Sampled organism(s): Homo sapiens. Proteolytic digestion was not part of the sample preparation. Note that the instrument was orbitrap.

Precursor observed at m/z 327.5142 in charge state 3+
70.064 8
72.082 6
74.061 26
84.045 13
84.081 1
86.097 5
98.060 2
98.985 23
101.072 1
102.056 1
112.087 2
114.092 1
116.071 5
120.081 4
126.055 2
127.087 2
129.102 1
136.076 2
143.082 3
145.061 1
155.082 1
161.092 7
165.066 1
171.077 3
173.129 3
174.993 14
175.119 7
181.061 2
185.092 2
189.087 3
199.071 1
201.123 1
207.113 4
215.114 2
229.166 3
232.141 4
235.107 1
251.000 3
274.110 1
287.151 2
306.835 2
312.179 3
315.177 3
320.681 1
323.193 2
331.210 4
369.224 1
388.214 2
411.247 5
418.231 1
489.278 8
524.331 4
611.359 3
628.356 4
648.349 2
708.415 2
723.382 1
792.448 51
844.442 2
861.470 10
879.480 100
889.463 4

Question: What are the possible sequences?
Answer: TSFRGTVGR (0.99)

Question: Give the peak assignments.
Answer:
  72.082 imm(V)
  74.061 a1
  112.087 imm(R-NH3)
  120.081 imm(F)
  161.092 a2
  171.077 b2-H2O
  173.129 internal TV-CO
  175.119 y1
  189.087 b2
  201.123 internal TV
  207.113 internal SF-CO
  215.114 y2-NH3
  232.141 y2
  235.107 internal SF
  315.177 internal RGT
  323.193 y6^2
  331.210 y3
  388.214 y7-NH3^2
  489.278 y5
  628.356 y6-NH3
  792.448 y7
  861.470 y8-H2O
  879.480 y8
Another precursor seems to contribute: ESGPSIVHR (3+, m/z 327.84): y2 312.179, y3 411.247, y4 524.331, y5 611.359, y6 708.415